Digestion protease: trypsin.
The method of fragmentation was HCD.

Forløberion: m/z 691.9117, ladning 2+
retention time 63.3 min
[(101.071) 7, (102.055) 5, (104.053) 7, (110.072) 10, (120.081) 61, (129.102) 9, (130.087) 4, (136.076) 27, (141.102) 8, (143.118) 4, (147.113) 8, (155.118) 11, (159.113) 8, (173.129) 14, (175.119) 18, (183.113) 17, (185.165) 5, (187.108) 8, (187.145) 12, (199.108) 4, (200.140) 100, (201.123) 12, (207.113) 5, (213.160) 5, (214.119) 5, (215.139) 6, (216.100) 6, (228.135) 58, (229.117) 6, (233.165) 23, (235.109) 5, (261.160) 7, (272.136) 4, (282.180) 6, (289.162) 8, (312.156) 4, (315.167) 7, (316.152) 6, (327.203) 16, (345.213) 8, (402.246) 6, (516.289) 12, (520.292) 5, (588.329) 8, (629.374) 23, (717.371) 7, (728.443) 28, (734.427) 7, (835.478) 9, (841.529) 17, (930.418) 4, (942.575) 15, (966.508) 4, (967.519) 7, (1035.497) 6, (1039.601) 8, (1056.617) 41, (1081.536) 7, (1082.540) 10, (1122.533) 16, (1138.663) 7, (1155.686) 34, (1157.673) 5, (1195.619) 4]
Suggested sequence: NIVNTLVLNLNR (99%)
Modified residues: none | Chemical formula: C60H107N19O18 | Precursor error: +3.4 ppm | Explained intensity: 53% | Backbone bonds with an ion: 10 of 11 | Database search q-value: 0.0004 | Measured neutral mass: 1381.809 Da | Stretches of unproven order: N1-I2
Assigned peaks: y1 at 175.119; int(IV-CO) at 185.165; int(TL-CO) at 187.145; a2 at 200.140; int(IV) at 213.160; int(VN) at 214.119; int(TL) at 215.139; int(NT) at 216.100; b2 at 228.135; y2-NH3 at 272.136; y2 at 289.162; int(VNT) at 315.167; b3 at 327.203; y3 at 402.246; y4 at 516.289; y5 at 629.374; y6 at 728.443; y7 at 841.529; y8 at 942.575; y9-NH3 at 1039.601; y9 at 1056.617; y10-NH3 at 1138.663; y10 at 1155.686